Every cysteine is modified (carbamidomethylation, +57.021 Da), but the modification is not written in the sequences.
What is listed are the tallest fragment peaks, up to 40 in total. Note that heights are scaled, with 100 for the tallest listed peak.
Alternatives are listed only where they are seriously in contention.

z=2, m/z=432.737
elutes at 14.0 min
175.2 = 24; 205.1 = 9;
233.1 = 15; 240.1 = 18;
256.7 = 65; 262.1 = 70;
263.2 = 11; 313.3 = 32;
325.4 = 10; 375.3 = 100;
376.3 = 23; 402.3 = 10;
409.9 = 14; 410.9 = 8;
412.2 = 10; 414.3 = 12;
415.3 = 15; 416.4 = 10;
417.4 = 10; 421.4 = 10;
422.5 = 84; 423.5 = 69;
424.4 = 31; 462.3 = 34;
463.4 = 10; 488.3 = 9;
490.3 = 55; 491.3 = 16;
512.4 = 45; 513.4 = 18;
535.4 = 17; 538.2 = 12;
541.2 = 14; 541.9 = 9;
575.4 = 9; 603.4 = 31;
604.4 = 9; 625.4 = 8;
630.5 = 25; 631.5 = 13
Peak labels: 175.2 is y1+ +R, 262.1 is y2+ +S, 375.3 is y3+ +L, 512.4 is y4+ +H, 256.7 is y4++, 625.4 is y5+ +L, 313.3 is y5++, 240.1 is b2+ +[-17.0265]-QQ, 490.3 is b4+ +LH, 603.4 is b5+ +L, 575.4 is a5+, 376.3 is y3+ 13C, 491.3 is b4+ 13C, 513.4 is y4+ 13C, 604.4 is b5+ 13C
Peptide candidates: {"[-17.0265]-QQLHLSR": 0.99}
Mods: cyclisation to pyroglutamate on the N-terminus | Calculated mass: 863.4613 Da | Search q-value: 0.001 | Source protein: Uncharacterized protein (Tb11.01.2620, Q383J4) | Species: Trypanosoma brucei

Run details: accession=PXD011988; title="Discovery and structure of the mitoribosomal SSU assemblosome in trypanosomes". Organism of origin: Trypanosoma brucei brucei TREU927. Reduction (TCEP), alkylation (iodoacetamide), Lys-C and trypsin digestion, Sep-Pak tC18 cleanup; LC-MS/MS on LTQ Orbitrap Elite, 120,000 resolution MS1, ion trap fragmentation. Sample conditions: strain: TREU927; material: affinity-purified mitoribosomal small subunit assembly intermediate. Protease: trypsin. Instrument for these spectra: LTQ Orbitrap Elite. Fragment tolerance: 0.5 m/z.